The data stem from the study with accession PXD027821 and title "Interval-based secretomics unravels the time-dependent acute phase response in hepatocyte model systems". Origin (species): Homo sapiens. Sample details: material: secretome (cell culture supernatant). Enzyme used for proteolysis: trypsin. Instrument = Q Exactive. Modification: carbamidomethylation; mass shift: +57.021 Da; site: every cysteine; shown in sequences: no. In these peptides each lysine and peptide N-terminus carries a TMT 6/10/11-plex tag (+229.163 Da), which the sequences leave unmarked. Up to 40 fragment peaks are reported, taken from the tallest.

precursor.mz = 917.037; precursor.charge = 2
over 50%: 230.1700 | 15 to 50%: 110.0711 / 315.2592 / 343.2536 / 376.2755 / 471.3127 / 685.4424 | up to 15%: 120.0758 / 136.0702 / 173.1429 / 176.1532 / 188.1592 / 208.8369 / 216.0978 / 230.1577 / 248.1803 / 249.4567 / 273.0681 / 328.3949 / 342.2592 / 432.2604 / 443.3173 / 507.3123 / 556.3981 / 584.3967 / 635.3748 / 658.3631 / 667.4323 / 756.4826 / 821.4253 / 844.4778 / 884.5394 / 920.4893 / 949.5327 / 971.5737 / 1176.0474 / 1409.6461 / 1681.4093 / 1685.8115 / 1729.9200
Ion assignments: 230.1700 = cleaved tag, 471.3127 = b(2)+, 343.2536 = b(1)+, 315.2592 = a(1)+, 376.2755 = y(1)+, 685.4424 = b(4)+, 584.3967 = b(3)+, 507.3123 = y(2)+, 443.3173 = a(2)+, 884.5394 = b(6)+, 635.3748 = y(3)+, 949.5327 = y(6)+, 556.3981 = a(3)+, 756.4826 = b(5)+, 667.4323 = b(4)-H2O+, 971.5737 = b(7)+, 216.0978 = internal-QS
Call: LQLTAQSQVQMK
Est. probability: 99%
Competing matches: n/a
Modifications: only the fixed ones | Calculated monoisotopic mass: 1832.0595 Da | Backbone bonds with an ion: 10 of 11 | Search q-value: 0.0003 | Species: Homo sapiens | Residues whose order the peaks leave open: Q8-V9